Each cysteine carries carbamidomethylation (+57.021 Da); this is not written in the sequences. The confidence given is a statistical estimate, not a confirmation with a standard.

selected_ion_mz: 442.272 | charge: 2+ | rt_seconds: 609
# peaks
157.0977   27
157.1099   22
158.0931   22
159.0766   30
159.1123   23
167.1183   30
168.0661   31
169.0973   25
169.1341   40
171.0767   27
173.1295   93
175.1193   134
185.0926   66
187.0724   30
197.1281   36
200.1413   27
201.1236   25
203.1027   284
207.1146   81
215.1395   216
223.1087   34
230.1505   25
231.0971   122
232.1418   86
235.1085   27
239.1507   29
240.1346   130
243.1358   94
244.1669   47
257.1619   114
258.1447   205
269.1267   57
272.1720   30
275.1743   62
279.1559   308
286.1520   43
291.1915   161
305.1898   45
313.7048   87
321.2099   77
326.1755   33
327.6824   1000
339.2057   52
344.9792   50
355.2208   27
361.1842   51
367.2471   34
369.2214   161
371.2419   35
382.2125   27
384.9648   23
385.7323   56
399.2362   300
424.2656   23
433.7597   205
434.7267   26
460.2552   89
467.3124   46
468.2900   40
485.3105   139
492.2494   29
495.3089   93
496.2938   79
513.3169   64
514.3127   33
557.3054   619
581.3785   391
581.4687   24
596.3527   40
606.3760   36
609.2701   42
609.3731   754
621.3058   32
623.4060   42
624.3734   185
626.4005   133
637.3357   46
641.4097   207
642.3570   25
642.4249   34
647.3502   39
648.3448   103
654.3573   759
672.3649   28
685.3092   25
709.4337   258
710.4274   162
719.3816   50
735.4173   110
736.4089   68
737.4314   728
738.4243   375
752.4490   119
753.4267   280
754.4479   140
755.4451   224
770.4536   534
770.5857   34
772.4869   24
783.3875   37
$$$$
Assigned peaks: 215.1395 a2 | 240.1346 b4-17(2+) | 243.1358 b2 | 257.1619 y2-18 | 258.1447 y2-17 | 275.1743 y2 | 305.1898 b5(2+) | 321.2099 y5(2+) | 339.2057 internal-PLQ | 367.2471 internal-RPL | 369.2214 b6(2+) | 371.2419 a3 | 382.2125 b3-17 | 385.7323 y6(2+) | 399.2362 b3 | 433.7597 parent-17(2+) | 468.2900 y4-17 | 485.3105 y4 | 495.3089 internal-RPLQ | 496.2938 b4 | 581.3785 a5 | 609.3731 b5 | 641.4097 y5 | 709.4337 a6 | 737.4314 b6 | 752.4490 y6-18 | 753.4267 y6-17 | 770.4536 y6
Possible identities:
#1 IERPLQK, very strong, 99%
Chemical formula: C39H70N12O11; Calculated monoisotopic mass: 882.5287 Da; Explained intensity: 44%; Bonds covered: 6 of 6; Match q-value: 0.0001; Observed mass: 882.529 Da; Order taken from the database: none
Probable co-eluting peptide: TEPPVEGR [z=2] - 175.1193 y1 | 231.0971 b2 | 232.1418 y2 | 361.1842 y3 | 460.2552 y4 | 557.3054 y5 | 654.3573 y6

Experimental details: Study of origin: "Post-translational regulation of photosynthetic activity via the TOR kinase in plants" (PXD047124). organism=Nicotiana benthamiana. Sample details: material: leaf; treatment: biotin labelling; extract: streptavidin enrichment of biotinylated proteins. Enzyme used for proteolysis: trypsin. Mass spectrometer: Q Exactive. Fragmentation method: HCD.